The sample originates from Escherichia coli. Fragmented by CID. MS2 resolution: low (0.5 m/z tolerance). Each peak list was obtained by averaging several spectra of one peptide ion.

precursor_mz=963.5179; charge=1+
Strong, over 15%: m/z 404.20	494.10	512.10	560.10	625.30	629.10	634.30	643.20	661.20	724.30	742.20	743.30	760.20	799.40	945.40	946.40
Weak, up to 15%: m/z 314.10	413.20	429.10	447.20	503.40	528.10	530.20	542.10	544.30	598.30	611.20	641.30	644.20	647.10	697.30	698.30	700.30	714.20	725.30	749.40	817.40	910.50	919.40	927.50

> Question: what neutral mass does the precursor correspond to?
The neutral mass is 962.511 Da, from (m/z − 1.00728) × 1.

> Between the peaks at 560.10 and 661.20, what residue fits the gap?
That is a gap of 101.10, so it matches threonine (T) (residue mass 101.05).

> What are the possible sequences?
{"LTDMVTVGK": 0.99}

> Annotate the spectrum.
404.20 y4, 503.40 y5 +V, 634.30 y6 +M, 749.40 y7 +D, 560.10 b5, 661.20 b6 +T, 760.20 b7 +V, 817.40 b8 +G, 542.10 b5-H2O, 643.20 b6-H2O, 742.20 b7-H2O, 799.40 b8-H2O, 945.40 p-H2O, 644.20 b6-H2O isotope, 743.30 b7-H2O isotope